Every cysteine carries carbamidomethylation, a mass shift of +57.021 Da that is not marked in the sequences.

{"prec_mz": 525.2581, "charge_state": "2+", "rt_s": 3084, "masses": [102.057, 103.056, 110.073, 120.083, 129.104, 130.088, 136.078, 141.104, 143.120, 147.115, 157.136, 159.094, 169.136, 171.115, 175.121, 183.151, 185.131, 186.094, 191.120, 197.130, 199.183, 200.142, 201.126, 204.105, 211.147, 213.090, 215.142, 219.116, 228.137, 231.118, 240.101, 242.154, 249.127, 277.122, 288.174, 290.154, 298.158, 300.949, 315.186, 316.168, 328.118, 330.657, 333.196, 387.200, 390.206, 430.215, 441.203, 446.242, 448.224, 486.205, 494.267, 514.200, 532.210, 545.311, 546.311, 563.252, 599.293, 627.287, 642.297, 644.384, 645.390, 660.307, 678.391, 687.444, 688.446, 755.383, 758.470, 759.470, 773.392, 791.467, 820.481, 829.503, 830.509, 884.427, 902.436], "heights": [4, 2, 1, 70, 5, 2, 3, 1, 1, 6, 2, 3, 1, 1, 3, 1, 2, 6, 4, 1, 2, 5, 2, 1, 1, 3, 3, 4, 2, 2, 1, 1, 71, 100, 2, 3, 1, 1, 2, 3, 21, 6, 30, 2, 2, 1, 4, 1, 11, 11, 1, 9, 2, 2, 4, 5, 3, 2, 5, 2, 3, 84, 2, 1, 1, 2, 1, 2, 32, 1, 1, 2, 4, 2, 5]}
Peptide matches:
#1 FEIPDDWK | 95%
PTMs: none; Cleavages seen: 7 of 7; Residues the ladder does not order: none
Peaks accounted for:
102.057 immonium E
120.083 immonium F
129.104 y1-H2O
130.088 y1-NH3
147.115 y1
159.094 immonium W
183.151 int IP-CO
211.147 int IP
213.090 int PD
249.127 a2
277.122 b2
315.186 y2-H2O
316.168 y2-NH3
328.118 int PDD
330.657 y5²⁺
333.196 y2
387.200 y6²⁺
390.206 b3
430.215 y3-H2O
441.203 int IPDD
448.224 y3
514.200 int PDDW
563.252 y4
642.297 y5-H2O
660.307 y5
755.383 y6-H2O
773.392 y6
884.427 y7-H2O
902.436 y7
Probably mixed in: FAALVVVGDR (2+, m/z 523.81): y1 175.121, b2 219.116, b3 290.154, y4 446.242, y5 545.311, y6 644.384

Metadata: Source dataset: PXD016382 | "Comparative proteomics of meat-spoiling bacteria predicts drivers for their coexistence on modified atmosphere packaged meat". The sample: material: bacterial cells; medium: meat simulation medium; time: exponential growth phase. Protease used: trypsin. Mass spectrometer Q Exactive HF-X, fragmentation HCD.